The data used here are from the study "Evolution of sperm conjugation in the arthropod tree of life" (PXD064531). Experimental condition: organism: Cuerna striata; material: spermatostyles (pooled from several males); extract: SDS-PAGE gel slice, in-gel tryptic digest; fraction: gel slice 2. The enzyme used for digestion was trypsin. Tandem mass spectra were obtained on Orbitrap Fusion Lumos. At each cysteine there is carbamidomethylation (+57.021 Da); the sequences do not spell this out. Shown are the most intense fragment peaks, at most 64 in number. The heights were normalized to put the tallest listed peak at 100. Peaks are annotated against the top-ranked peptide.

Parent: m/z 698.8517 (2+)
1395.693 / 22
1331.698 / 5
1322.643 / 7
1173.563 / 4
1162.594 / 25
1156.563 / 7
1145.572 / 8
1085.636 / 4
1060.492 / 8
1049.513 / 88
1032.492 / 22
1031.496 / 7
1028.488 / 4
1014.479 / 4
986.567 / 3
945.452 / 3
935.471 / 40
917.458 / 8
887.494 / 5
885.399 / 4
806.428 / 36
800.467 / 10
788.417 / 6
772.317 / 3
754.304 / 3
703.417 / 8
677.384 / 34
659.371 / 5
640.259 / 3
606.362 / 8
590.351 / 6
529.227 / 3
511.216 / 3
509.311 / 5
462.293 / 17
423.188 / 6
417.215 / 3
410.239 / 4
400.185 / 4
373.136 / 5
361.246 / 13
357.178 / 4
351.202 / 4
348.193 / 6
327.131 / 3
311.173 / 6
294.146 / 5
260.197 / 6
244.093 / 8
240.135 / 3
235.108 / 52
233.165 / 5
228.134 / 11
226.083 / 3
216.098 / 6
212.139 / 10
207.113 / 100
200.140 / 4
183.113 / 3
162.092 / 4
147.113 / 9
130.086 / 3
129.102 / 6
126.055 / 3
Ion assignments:
y1-H2O 129.102
y1-NH3 130.086
y1 147.113
IN-CO internal 200.140
a2 207.113
SQ internal 216.098
NE-H2O internal 226.083
IN internal 228.134
b2 235.108
NE internal 244.093
y2 260.197
b3 348.193
INE internal 357.178
y3 361.246
NEE internal 373.136
y4 462.293
y5 590.351
y6-H2O 659.371
y6 677.384
y7-H2O 788.417
y7 806.428
y8-H2O 917.458
y8 935.471
y9-H2O 1031.496
y9-NH3 1032.492
y9 1049.513
y10-NH3 1145.572
y10 1162.594
Peptide matches:
1. SFINEESQTTLK: very high, 99%
PTMs: none
Precursor mass error: +0.5 ppm
Intensity explained: 74%
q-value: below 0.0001
Protein match: Tetratricopeptide repeat protein 18 (g.25159, A0A1B6GW01)
Position in protein: 346-357
Order not fixed by the main ion series: S1-F2